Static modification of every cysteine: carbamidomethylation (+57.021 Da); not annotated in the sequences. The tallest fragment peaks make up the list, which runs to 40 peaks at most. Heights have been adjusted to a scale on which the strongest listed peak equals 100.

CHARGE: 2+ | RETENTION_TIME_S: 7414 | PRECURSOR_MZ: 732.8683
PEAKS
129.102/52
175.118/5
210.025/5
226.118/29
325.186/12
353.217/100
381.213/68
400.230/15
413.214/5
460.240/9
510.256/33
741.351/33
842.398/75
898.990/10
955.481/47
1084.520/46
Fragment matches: 129.102 y1-H2O, 353.217 a4, 381.213 b4, 413.214 y3, 510.256 b5, 741.351 y6, 842.398 y7, 955.481 y8, 1084.520 y9
Proposed peptide: (pyro)-QLGVELTAEQHEK (high)
Mods: cyclisation to pyroglutamate on the N-terminus | Theoretical neutral mass: 1463.7256 Da | Error: -2.4 ppm | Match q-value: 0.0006 | Source protein: Ribosomal RNA small subunit methyltransferase G (rsmG, P0A124) | Location: 19-31 | Neutral mass: 1463.722 Da | Residues whose order the peaks leave open: Q1-V4, A8-Q10, H11-K13

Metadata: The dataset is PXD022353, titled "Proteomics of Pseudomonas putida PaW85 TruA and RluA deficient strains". Origin (species): Pseudomonas putida KT2440. The protein sample was treated with trypsin for digestion. Data acquired on LTQ Orbitrap XL.